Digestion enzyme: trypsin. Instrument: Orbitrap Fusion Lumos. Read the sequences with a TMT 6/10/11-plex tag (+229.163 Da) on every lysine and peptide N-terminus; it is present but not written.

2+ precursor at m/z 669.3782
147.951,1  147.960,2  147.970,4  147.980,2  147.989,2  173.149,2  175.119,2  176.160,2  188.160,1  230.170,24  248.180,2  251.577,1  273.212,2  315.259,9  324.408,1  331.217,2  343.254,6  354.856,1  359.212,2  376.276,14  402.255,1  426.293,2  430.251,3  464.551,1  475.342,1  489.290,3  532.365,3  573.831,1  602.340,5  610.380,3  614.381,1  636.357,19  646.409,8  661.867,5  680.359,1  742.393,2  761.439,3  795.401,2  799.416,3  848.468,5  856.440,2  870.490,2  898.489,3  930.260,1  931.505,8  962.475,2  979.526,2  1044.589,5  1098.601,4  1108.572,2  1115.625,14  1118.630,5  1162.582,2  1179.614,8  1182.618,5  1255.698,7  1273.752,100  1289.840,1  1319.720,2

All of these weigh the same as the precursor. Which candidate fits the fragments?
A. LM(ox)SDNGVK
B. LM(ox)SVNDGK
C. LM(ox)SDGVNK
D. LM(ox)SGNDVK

A (LM(ox)SDNGVK). A count of matched b and y ions gives 8 for A, 5 for B, 6 for C and 6 for D.

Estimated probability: 0.99
Annotated peaks: {"cleaved tag": 230.170, "a1": 315.259, "b1": 343.254, "y1": 376.276, "b2-CH4SO": 426.293, "y2": 475.342, "y3": 532.365, "y4": 646.409, "b5-CH4SO": 742.393, "y5": 761.439, "b6-CH4SO": 799.416, "y6": 848.468, "b7-CH4SO": 898.489, "y7-CH4SO": 931.505, "b7": 962.475}